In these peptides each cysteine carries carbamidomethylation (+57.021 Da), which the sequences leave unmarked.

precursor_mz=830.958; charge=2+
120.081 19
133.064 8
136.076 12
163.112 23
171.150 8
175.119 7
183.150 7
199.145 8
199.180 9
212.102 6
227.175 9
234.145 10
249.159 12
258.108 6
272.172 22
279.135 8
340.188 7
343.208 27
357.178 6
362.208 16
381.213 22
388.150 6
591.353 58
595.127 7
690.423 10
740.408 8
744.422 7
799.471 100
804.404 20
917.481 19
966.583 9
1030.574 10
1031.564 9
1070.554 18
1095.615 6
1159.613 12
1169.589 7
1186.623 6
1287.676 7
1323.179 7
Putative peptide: LLFQELLSM(ox)NIAPR
Assignment confidence: 0.99
Intensity explained: 31%
Bond coverage: 9 of 13
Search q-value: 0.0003
Protein's organism: Saccharomyces cerevisiae
Annotation: 120.081 imm(F), 175.119 y1, 199.180 a2, 227.175 b2, 272.172 y2, 343.208 y3, 740.408 y7-CH4SO, 744.422 b6, 804.404 y7, 917.481 y8, 1030.574 y9, 1095.615 y10-CH4SO, 1159.613 y10, 1287.676 y11

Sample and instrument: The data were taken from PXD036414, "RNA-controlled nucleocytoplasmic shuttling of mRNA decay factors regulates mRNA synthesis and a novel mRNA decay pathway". Biological source: Saccharomyces cerevisiae. Experimental condition: treatment: anti-FLAG pull-down (bait Xrn1-FLAG); extract: SDS-PAGE in-gel tryptic digest. The protease used was trypsin. The instrument in this experiment was Q Exactive; ions were fragmented by HCD.